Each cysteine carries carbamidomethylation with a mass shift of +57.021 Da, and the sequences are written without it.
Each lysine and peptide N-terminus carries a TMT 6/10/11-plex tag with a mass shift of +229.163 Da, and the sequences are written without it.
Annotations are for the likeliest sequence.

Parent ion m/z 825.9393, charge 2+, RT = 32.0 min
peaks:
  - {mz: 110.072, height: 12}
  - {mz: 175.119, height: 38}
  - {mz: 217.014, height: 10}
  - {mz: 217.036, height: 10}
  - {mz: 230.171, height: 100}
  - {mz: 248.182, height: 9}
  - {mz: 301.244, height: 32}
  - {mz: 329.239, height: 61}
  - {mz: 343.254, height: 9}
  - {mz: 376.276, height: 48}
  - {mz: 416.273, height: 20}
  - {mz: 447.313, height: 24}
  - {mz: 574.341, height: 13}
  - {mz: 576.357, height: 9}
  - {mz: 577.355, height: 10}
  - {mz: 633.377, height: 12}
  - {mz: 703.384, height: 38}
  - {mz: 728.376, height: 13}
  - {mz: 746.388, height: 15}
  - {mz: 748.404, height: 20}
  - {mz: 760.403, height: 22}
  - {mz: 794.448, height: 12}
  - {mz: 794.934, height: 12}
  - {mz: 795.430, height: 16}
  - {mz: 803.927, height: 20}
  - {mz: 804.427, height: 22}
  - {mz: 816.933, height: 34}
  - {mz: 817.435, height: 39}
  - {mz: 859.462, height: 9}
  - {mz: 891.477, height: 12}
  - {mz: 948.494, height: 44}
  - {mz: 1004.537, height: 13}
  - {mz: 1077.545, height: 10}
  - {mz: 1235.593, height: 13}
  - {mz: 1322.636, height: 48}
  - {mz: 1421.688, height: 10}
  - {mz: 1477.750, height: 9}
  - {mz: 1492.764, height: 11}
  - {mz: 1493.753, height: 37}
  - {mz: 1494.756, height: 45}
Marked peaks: [(175.119, "y1"), (891.477, "y8"), (948.494, "y9"), (1077.545, "y10"), (1235.593, "y12"), (1322.636, "y13"), (329.239, "b1"), (416.273, "b2"), (574.341, "b4"), (703.384, "b5"), (760.403, "b6"), (1004.537, "b8"), (301.244, "a1"), (816.933, "precursor-H2O++"), (817.435, "precursor-NH3++"), (230.171, "cleaved tag")]
First choice: VSGTEGPFGTSNIR, 0.99
Formula: C68[13C]4H116N19[15N]O24 | Error: +3.9 ppm | Cleavages seen: 7 of 13 | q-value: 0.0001 | Protein: Nischarin (Nisch, Q4G017)

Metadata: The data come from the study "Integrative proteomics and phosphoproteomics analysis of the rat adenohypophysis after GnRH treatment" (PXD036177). The sample originates from Rattus norvegicus. Conditions of this sample: material: adenohypophysis; multiplexed conditions: negative control and GnRH (gonadorelin) treated. Proteolysis: trypsin. Fragmentation by HCD; spectra measured on Q Exactive HF.